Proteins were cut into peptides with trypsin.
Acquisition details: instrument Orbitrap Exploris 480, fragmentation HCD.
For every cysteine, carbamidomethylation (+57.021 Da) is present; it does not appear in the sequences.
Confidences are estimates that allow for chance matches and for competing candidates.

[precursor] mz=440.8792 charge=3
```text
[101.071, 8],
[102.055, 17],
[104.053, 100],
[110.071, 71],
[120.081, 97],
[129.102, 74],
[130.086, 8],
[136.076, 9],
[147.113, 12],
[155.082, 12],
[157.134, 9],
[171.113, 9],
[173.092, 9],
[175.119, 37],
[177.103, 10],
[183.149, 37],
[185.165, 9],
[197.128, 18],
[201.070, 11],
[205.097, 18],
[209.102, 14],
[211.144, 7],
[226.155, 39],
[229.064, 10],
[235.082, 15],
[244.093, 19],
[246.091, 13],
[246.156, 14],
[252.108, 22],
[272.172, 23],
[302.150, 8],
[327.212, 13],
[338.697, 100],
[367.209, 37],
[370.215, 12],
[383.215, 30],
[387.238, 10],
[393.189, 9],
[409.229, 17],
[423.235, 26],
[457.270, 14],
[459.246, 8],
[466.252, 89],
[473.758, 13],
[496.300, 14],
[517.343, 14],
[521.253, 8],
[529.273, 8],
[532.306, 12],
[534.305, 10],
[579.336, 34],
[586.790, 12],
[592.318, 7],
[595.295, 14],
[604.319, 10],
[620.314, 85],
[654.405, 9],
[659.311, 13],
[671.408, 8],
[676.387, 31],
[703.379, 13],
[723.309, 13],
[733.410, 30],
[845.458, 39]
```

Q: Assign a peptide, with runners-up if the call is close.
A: MNETPKPNSFR
Certainty: 90%

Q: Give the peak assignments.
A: 102.055 [immonium E], 104.053 [immonium M], 120.081 [immonium F], 175.119 [y1], 229.064 [b2-NH3], 246.091 [b2], 302.150 [y5-NH3 2+], 423.235 [y7 2+], 473.758 [y8 2+], 529.273 [y9-H2O 2+], 586.790 [y10-NH3 2+], 595.295 [y10 2+], 620.314 [y5], 845.458 [y7]
Probably mixed in: FGPIGHPR, 2+, precursor 440.74. Ions: 205.097 [b2], 272.172 [y2], 409.229 [y3], 466.252 [y4], 579.336 [y5], 676.387 [y6], 733.410 [y7]